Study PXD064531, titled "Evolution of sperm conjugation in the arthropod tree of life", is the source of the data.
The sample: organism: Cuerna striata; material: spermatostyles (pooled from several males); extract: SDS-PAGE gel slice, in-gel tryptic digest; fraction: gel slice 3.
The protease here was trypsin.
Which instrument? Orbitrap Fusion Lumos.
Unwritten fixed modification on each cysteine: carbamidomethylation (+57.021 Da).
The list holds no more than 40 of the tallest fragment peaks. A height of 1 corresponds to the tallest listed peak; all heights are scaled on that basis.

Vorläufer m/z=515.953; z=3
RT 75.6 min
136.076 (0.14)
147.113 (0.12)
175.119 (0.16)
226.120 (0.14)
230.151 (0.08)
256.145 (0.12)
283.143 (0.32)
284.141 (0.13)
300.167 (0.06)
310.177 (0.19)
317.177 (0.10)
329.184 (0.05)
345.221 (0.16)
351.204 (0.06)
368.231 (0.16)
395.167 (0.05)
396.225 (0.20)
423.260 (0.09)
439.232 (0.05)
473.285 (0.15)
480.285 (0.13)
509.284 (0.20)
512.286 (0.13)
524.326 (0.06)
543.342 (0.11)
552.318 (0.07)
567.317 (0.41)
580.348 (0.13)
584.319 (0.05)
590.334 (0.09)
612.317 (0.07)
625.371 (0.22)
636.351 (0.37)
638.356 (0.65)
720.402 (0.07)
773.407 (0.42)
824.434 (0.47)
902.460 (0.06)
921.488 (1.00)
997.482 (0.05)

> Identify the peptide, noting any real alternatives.
TKPQGLPWASGLYK (0.99)

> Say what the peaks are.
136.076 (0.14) immonium Y
147.113 (0.12) y1
175.119 (0.16) ?
226.120 (0.14) int(PQ)
230.151 (0.08) b2
256.145 (0.12) int(PW-CO)
283.143 (0.32) int(PQG)
284.141 (0.13) int(PW)
300.167 (0.06) ?
310.177 (0.19) y2
317.177 (0.10) ?
329.184 (0.05) int(ASGL)
345.221 (0.16) ?
351.204 (0.06) ?
368.231 (0.16) ?
395.167 (0.05) ?
396.225 (0.20) int(PQGL)
423.260 (0.09) y3
439.232 (0.05) ?
473.285 (0.15) ?
480.285 (0.13) y4
509.284 (0.20) ?
512.286 (0.13) b5
524.326 (0.06) ?
543.342 (0.11) ?
552.318 (0.07) ?
567.317 (0.41) y5
580.348 (0.13) ?
584.319 (0.05) ?
590.334 (0.09) ?
612.317 (0.07) int(PWASGL)
625.371 (0.22) b6
636.351 (0.37) ?
638.356 (0.65) y6
720.402 (0.07) ?
773.407 (0.42) ?
824.434 (0.47) y7
902.460 (0.06) ?
921.488 (1.00) y8
997.482 (0.05) ?

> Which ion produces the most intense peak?
m/z 921.488 is assigned as y8, that is, the last 8 residues (PWASGLYK), charge 1+.

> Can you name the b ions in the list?
b2, b5 and b6.

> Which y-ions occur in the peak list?
y1, y2, y3, y4, y5, y6, y7 and y8.

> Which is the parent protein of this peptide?
Uncharacterized protein (g.15511, A0A1B6GPT9, Cuerna arida), residues 137 to 150.